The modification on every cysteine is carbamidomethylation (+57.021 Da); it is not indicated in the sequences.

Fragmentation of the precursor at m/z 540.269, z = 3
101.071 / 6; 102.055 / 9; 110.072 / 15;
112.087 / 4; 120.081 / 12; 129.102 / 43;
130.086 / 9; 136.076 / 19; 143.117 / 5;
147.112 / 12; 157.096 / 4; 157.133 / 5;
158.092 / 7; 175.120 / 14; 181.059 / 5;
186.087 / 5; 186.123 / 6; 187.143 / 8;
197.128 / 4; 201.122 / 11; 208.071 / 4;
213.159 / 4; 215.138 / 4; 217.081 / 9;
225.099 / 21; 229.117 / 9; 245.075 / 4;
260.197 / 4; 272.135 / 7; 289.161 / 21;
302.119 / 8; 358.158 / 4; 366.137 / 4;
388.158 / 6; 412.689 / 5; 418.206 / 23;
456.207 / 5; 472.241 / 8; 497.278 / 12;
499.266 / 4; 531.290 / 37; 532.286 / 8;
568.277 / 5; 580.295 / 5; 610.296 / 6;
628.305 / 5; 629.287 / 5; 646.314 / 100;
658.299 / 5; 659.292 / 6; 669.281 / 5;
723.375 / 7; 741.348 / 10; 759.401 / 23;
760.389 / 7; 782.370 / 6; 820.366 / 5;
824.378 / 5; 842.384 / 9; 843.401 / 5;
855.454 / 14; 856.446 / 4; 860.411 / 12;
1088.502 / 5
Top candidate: DEKVGETTIDLENR, confident
Formula: C66H111N19O28 | Matched intensity: 60% | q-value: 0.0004 | Species: Mus musculus | Neutral mass: 1617.785 Da
What each peak is: E immonium = 102.055, R-17 immonium = 112.087, internal VG-28 = 129.102, internal VG = 157.096, y1-17 = 158.092, y1 = 175.120, internal TI-28 = 187.143, internal TI-18 = 197.128, internal ID-28 = 201.122, internal TI = 215.138, a2 = 217.081, internal ID = 229.117, b2 = 245.075, y2-17 = 272.135, y2 = 289.161, y3 = 418.206, b4 = 472.241, y4 = 531.290, y5-18 = 628.305, y5-17 = 629.287, y5 = 646.314, b6 = 658.299, b7-18 = 741.348, y6 = 759.401, b8-18 = 842.384, b8 = 860.411, b10 = 1088.502

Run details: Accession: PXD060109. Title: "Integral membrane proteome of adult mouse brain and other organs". Sample organism: Mus musculus. The sample: genotype: wild type; material: bladder; extract: integral membrane fraction (carbonate-extracted); time: adult. Protein digestion was performed with trypsin.